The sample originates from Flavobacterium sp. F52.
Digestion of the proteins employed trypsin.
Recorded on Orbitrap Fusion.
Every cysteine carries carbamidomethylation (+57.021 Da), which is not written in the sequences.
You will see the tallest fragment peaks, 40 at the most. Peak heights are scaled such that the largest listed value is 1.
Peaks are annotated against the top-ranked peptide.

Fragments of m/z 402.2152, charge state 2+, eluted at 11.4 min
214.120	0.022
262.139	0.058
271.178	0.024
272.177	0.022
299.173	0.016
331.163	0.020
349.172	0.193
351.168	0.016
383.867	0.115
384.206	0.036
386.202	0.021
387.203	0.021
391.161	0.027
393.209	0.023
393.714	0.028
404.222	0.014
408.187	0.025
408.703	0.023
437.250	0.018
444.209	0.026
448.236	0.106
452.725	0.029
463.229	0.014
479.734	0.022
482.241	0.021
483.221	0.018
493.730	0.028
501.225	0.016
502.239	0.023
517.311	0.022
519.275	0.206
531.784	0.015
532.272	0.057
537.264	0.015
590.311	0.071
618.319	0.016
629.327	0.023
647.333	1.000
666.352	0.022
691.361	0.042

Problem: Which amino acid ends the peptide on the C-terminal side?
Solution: That is lysine (K).

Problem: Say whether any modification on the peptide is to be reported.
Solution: No, there is none to report.

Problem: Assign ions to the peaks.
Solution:
214.120: b3
262.139: y2
331.163: y3-H2O
349.172: y3
393.209: precursor-H2O^2
437.250: b6-H2O
448.236: y4
519.275: y5
590.311: y6
629.327: y7-H2O
647.333: y7

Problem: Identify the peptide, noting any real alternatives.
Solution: GVGAAVSDK
Match probability: 0.99

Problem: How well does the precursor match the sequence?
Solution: m/z calculated: 402.2165. Resulting error: -3.3 ppm.

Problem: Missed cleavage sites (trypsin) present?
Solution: It has none.